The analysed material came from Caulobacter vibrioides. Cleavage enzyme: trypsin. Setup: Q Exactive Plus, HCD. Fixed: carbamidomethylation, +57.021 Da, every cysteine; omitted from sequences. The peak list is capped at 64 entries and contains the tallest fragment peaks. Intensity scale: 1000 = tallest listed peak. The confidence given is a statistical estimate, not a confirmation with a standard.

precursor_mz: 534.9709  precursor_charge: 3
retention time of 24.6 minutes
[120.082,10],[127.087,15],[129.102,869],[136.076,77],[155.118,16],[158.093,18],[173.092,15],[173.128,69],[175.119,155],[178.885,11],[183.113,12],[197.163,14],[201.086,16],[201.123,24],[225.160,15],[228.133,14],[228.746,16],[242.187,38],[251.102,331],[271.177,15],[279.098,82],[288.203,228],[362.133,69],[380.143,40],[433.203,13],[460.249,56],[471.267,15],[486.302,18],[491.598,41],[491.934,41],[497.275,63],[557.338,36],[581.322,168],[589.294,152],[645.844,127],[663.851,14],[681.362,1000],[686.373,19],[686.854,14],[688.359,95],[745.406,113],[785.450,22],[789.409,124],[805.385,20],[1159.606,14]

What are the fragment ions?
175.119 y1 +R | 288.203 y2 +I | 486.302 y4 +PT | 557.338 y5 +A | 785.450 y7 +VE | 581.322 y10++ +GYR | 645.844 y11++ +E | 681.362 y12++ +A | 745.406 y13++ +K | 497.275 y13+++ | 242.187 b2 +LK | 158.093 y1-NH3 | 271.177 y2-NH3 | 225.160 b2-NH3 | 173.092 internal-AE-CO | 201.086 internal-AE | 136.076 imm Y

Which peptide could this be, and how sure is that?
LKAEGYRVEAPTIR - 99%